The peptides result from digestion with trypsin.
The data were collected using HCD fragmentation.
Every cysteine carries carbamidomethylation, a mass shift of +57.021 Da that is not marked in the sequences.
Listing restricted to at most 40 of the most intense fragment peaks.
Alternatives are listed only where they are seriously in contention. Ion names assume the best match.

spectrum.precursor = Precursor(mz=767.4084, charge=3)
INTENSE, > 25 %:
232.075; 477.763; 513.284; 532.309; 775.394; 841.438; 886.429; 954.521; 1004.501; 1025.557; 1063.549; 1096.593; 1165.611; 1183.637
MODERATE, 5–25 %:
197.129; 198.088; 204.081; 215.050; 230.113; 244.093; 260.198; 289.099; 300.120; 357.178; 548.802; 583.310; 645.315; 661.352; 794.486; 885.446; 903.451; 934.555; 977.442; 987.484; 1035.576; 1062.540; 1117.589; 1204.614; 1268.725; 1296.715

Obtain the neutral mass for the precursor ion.
2299.203 Da = 3 × (m/z − 1.00728).

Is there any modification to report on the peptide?
None.

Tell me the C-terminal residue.
The residue is lysine (K).

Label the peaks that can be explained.
y2 +LK: 260.198
y5 +GSQ: 532.309
y6 +E: 661.352
y7 +N: 775.394
y8 +Q: 903.451
y9 +T: 1004.501
y10 +I: 1117.589
y11 +S: 1204.614
b2 +AC: 232.075
b3 +G: 289.099
b6 +VTR: 645.315
b8 +PV: 841.438
b9 +I: 954.521
b9^2: 477.763
b10 +A: 1025.557
b10^2: 513.284
b11 +A: 1096.593
b11^2: 548.802
b12 +S: 1183.637
b13 +I: 1296.715
y8-H2O: 885.446
y8-NH3: 886.429
y9-NH3: 987.484
b12-H2O: 1165.611
b12-H2O^2: 583.310
a2: 204.081
a13: 1268.725
int. PV: 197.129
int. TQ: 230.113
int. NE: 244.093

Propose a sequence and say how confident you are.
ACGVTRPVIAASITQNEGSQLK
Est. probability: 0.99

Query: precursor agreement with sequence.
m/z (calc) = 767.4058; error = +3.4 ppm.